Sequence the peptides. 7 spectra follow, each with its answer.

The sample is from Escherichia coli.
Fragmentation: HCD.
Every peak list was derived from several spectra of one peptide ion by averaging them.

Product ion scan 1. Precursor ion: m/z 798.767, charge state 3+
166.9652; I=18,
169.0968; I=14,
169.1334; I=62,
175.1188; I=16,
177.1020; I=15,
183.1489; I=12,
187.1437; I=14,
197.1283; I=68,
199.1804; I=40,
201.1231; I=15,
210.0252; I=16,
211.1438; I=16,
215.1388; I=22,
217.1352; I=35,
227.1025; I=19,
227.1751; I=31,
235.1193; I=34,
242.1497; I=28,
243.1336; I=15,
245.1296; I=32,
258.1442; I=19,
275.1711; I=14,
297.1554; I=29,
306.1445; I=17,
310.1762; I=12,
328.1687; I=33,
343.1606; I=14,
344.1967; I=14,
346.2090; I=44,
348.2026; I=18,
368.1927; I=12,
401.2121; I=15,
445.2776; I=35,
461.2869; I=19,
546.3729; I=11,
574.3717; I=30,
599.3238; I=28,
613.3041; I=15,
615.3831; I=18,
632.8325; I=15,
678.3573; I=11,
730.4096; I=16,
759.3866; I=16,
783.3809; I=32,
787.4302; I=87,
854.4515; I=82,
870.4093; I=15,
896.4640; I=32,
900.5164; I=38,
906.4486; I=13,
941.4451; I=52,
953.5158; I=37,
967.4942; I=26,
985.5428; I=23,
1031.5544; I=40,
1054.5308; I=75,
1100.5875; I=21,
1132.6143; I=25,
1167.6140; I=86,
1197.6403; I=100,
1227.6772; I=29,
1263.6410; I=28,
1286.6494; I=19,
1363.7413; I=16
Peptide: GFTLAGADHAIIPVMLGDAVVAQK [very strong, 99%]
Calculated monoisotopic mass: 2393.2777 Da; Cleavages seen: 14 of 23
Fragment matches: a2 at 177.10 | LAG internal at 242.15 | y2-NH3 at 258.14 | y2 at 275.17 | b3 at 306.14 | PVM internal at 328.17 | GDAV internal at 343.16 | VML internal at 344.20 | y3 at 346.21 | y4 at 445.28 | PVMLGD internal at 613.30 | y6 at 615.38 | b13++ at 632.83 | y7 at 730.41 | y8 at 787.43 | b9 at 870.41 | y9 at 900.52 | b10 at 941.45 | y10 at 1031.55 | b11 at 1054.53 | b12 at 1167.61 | parent++ at 1197.64 | y12 at 1227.68 | b14 at 1363.74

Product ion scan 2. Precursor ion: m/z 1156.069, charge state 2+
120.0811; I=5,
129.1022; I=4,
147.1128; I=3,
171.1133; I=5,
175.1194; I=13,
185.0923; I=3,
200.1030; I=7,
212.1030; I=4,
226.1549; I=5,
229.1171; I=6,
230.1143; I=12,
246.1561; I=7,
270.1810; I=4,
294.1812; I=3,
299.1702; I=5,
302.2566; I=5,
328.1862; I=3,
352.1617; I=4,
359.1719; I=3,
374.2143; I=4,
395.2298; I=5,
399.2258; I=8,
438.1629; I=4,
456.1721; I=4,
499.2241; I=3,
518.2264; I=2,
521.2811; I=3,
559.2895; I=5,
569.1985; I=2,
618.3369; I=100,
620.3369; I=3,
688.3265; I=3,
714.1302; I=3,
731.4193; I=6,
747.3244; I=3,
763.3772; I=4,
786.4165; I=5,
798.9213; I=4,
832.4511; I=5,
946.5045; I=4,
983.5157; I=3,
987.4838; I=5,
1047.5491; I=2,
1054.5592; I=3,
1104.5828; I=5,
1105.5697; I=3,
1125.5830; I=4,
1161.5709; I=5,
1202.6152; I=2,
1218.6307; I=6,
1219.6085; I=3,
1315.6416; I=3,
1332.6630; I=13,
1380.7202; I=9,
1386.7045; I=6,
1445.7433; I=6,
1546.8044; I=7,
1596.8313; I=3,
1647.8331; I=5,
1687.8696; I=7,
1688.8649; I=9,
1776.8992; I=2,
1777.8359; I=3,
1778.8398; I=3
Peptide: GATFSAETTLNNGTNTIPFQAR [very strong, 99%]
Calculated monoisotopic mass: 2310.1240 Da; Cleavages seen: 17 of 21
Fragment matches: imm(F) at 120.08 | y1 at 175.12 | QA internal at 200.10 | b3-H2O at 212.10 | b3 at 230.11 | y2 at 246.16 | b4-H2O at 359.17 | y3 at 374.21 | y4 at 521.28 | y5 at 618.34 | y6 at 731.42 | b8-H2O at 747.32 | y7 at 832.45 | y8 at 946.50 | y9 at 1047.55 | y10 at 1104.58 | y10 M+1 at 1105.57 | y11 at 1218.63 | y12-NH3 at 1315.64 | y12 at 1332.66 | y13 at 1445.74 | y14 at 1546.80 | y15 at 1647.83 | y16 at 1776.90

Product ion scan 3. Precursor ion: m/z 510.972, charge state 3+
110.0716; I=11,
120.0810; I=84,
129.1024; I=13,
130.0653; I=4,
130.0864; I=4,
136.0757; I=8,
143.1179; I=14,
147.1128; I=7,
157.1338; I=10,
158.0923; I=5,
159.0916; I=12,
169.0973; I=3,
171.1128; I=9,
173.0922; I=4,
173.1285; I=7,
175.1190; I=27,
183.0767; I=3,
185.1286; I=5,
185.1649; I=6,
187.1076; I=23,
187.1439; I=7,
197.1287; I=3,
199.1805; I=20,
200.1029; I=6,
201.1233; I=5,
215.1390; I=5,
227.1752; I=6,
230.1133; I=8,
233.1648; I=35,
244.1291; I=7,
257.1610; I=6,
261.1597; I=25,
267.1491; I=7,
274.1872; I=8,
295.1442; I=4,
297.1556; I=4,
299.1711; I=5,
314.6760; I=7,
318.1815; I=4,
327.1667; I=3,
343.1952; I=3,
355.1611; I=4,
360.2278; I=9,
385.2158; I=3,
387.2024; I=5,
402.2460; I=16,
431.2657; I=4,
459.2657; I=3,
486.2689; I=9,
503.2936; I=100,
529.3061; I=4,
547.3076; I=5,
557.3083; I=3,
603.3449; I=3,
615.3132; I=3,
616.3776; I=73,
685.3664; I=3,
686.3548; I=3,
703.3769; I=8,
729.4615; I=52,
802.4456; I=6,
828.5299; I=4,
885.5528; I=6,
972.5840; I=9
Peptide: FLVAQSGVLITQVR [very strong, 99%]
Calculated monoisotopic mass: 1529.8930 Da; Cleavages seen: 12 of 13
Fragment matches: imm(F) at 120.08 | VA-CO internal at 143.12 | y1-NH3 at 158.09 | VA internal at 171.11 | y1 at 175.12 | IT-CO internal at 187.14 | IT-H2O internal at 197.13 | LI-CO internal at 199.18 | AQ internal at 200.10 | IT internal at 215.14 | LI internal at 227.18 | TQ internal at 230.11 | a2 at 233.16 | SGV internal at 244.13 | y2-NH3 at 257.16 | b2 at 261.16 | y2 at 274.19 | VAQ internal at 299.17 | ITQ internal at 343.20 | b3 at 360.23 | y3-NH3 at 385.22 | y3 at 402.25 | b4 at 431.27 | y4-NH3 at 486.27 | y4 at 503.29 | y5 at 616.38 | b7-H2O at 685.37 | b7-NH3 at 686.35 | b7 at 703.38 | y6 at 729.46 | b8 at 802.45 | y7 at 828.53 | y8 at 885.55 | y9 at 972.58

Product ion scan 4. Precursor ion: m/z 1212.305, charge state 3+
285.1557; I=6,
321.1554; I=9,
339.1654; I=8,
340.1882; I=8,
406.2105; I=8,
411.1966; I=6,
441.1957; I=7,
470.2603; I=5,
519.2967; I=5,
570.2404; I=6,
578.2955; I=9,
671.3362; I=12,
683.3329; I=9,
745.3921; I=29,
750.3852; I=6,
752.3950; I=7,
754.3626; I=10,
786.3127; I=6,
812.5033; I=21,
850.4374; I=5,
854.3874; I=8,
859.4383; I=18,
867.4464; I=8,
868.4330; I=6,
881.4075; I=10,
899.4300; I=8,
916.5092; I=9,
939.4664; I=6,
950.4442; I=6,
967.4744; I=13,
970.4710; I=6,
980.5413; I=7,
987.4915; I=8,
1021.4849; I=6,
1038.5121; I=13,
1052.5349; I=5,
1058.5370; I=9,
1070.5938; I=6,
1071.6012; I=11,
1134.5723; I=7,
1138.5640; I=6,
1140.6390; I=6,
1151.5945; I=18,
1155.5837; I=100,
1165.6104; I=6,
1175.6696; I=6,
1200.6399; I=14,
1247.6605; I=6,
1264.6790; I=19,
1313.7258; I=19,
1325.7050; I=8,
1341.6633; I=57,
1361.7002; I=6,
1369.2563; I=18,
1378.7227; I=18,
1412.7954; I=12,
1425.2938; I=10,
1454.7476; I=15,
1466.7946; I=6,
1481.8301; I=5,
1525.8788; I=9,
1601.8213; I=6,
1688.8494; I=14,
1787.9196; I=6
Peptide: GDEAGDQLLSDALALEAAGAQLLVLEC[Carbamidomethyl]VPVELAKR [strong, 90%]
Calculated monoisotopic mass: 3633.8924 Da; Cleavages seen: 9 of 34
Fragment matches: y7 at 812.50 | b9-H2O at 881.41 | y9 at 1071.60 | y22++ at 1175.67 | y10 at 1200.64 | y11 at 1313.73 | y12 at 1412.80 | y27++ at 1425.29 | y28++ at 1481.83 | y13 at 1525.88

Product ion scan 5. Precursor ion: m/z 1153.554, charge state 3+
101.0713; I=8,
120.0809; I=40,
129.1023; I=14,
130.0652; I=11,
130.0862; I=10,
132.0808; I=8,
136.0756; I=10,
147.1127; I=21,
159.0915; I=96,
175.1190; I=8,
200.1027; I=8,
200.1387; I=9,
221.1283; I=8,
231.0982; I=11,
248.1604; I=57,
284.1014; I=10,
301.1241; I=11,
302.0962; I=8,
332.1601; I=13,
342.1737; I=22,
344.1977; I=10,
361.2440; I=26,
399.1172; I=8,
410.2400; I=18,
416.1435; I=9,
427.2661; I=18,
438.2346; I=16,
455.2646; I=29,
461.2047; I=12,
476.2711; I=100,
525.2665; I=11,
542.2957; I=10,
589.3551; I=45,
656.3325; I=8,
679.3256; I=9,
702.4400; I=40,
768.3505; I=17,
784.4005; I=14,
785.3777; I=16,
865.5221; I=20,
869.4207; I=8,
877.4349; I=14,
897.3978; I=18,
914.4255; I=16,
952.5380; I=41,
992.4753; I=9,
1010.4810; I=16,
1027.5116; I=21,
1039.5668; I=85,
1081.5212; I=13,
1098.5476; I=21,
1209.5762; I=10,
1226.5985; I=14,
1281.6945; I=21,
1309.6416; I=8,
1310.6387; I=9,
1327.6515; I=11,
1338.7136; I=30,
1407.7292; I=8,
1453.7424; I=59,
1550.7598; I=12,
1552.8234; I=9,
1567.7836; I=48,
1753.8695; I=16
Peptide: GGLNLSNEELAQTFTEWN[Deamidated]N[Deamidated]GELSSYLIDITK [strong, 95%]
Calculated monoisotopic mass: 3457.6413 Da; Cleavages seen: 21 of 30
Fragment matches: imm(Q) at 101.07 | imm(F) at 120.08 | y1-H2O at 129.10 | y1-NH3 at 130.09 | imm(Y) at 136.08 | y1 at 147.11 | imm(W) at 159.09 | AQ internal at 200.10 | a3 at 200.14 | TE internal at 231.10 | y2 at 248.16 | N[Deamidated]GE internal at 302.10 | b4 at 342.17 | y3 at 361.24 | a5 at 427.27 | b5-NH3 at 438.23 | b5 at 455.26 | y4 at 476.27 | b6-NH3 at 525.27 | b6 at 542.30 | y5 at 589.36 | b7 at 656.33 | y6 at 702.44 | b8-NH3 at 768.35 | b8 at 785.38 | y15-NH3++ at 869.42 | b9-NH3 at 897.40 | b9 at 914.43 | y8 at 952.54 | b10-NH3 at 1010.48 | b10 at 1027.51 | y9 at 1039.57 | b11-NH3 at 1081.52 | b11 at 1098.55 | b12-NH3 at 1209.58 | b12 at 1226.60 | y11 at 1281.69 | b13-H2O at 1309.64 | b13-H2O M+1 at 1310.64 | b13 at 1327.65 | y12 at 1338.71 | y13 at 1453.74 | y14-H2O at 1550.76

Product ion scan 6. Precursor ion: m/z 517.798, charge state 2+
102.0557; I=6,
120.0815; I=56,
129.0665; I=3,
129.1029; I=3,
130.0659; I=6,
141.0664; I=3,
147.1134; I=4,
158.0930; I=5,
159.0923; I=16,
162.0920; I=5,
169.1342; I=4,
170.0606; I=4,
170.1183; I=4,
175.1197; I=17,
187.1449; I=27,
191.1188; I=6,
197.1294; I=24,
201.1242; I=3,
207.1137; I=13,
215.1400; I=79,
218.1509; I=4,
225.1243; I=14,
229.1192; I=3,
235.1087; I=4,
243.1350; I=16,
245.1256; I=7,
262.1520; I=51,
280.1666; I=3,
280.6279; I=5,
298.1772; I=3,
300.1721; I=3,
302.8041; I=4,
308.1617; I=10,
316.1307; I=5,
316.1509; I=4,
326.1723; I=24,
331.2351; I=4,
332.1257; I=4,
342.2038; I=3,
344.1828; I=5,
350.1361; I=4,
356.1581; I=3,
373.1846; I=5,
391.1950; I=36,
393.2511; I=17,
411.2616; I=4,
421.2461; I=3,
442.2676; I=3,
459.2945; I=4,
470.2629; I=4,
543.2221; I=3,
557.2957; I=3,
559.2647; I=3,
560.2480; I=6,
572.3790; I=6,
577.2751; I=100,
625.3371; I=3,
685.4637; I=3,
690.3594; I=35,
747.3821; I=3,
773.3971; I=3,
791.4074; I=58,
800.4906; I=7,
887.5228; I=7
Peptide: FSDIIQIAK [very strong, 99%]
Calculated monoisotopic mass: 1033.5808 Da; Cleavages seen: 8 of 8
Fragment matches: imm(F) at 120.08 | y1-H2O at 129.10 | y1 at 147.11 | y2-NH3 at 201.12 | a2 at 207.11 | y2 at 218.15 | b2 at 235.11 | y3 at 331.24 | b3-H2O at 332.13 | b3 at 350.14 | y4-NH3 at 442.27 | y4 at 459.29 | y5 at 572.38 | y6 at 685.46 | y7 at 800.49 | y8 at 887.52

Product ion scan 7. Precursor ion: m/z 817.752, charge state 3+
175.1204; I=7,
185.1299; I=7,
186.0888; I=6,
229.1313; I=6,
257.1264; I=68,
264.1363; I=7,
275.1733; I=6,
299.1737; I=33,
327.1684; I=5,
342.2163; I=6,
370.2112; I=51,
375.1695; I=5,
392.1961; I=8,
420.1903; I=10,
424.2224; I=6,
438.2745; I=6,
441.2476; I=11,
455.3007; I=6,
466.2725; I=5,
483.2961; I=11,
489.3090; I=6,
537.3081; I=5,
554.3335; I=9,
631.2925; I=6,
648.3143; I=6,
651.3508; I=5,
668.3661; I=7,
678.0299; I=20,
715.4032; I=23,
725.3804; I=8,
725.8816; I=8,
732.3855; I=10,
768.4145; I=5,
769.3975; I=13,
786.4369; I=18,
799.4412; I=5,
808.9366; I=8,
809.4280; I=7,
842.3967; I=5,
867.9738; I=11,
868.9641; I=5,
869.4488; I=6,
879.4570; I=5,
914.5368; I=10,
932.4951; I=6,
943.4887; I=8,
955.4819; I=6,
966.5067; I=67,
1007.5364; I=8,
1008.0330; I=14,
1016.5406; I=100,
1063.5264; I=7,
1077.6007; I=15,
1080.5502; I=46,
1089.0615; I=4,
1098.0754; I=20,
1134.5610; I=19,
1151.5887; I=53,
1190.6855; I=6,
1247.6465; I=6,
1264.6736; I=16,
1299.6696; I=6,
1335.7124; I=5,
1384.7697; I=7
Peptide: GAQYPAEHNVGHLYKAPETLQK [very strong, 99%]
Calculated monoisotopic mass: 2450.2343 Da; Cleavages seen: 13 of 21
Fragment matches: a3 at 229.13 | b3 at 257.13 | y2 at 275.17 | a4 at 392.20 | b4 at 420.19 | y4 at 489.31 | b12++ at 631.29 | PAEHNV internal at 648.31 | y6 at 715.40 | y19+++ at 732.39 | y7 at 786.44 | y14++ at 799.44 | y15++ at 867.97 | y8 at 914.54 | y16++ at 932.50 | y18-H2O++ at 1007.54 | y18-NH3++ at 1008.03 | y18++ at 1016.54 | y9 at 1077.60 | y19++ at 1098.08 | y10 at 1190.69 | y12 at 1384.77